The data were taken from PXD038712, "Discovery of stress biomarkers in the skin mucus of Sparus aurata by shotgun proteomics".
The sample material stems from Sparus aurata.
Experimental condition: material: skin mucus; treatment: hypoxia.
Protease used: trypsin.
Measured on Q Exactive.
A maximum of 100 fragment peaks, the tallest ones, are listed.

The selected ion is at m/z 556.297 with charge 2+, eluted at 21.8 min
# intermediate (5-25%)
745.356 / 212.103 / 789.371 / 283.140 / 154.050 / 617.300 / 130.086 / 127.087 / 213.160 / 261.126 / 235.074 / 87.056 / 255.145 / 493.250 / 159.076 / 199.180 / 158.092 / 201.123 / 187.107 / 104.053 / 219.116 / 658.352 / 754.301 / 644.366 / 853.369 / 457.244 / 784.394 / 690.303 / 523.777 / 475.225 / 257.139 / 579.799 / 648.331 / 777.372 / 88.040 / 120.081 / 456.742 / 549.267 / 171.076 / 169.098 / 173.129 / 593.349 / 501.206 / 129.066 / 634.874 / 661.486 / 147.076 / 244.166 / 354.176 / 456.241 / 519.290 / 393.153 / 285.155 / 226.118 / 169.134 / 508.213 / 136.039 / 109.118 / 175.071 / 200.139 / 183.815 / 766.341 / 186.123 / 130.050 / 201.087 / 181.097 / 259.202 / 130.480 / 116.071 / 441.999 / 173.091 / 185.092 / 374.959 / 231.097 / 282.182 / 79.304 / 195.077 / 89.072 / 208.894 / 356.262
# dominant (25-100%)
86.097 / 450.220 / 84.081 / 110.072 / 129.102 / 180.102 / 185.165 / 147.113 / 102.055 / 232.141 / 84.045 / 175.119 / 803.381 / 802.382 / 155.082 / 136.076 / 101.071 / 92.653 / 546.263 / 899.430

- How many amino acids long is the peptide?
  Number of residues: 12.

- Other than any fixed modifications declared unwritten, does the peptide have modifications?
  No, none to report.

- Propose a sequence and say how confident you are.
  VIPGGAAAQDGR
Confidence: 99%

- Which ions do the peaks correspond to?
  84.045: imm(Q-NH3); 86.097: imm(L/I); 88.040: imm(D); 101.071: imm(Q); 158.092: y1-NH3; 175.119: y1; 185.165: a2; 212.103: int. PGG; 213.160: b2; 232.141: y2; 283.140: int. PGGA; 354.176: int. PGGAA; 450.220: y10++; 475.225: y4; 546.263: y5; 617.300: y6; 745.356: y8; 802.382: y9; 899.430: y10

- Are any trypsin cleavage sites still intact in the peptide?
  Missed cleavages: none.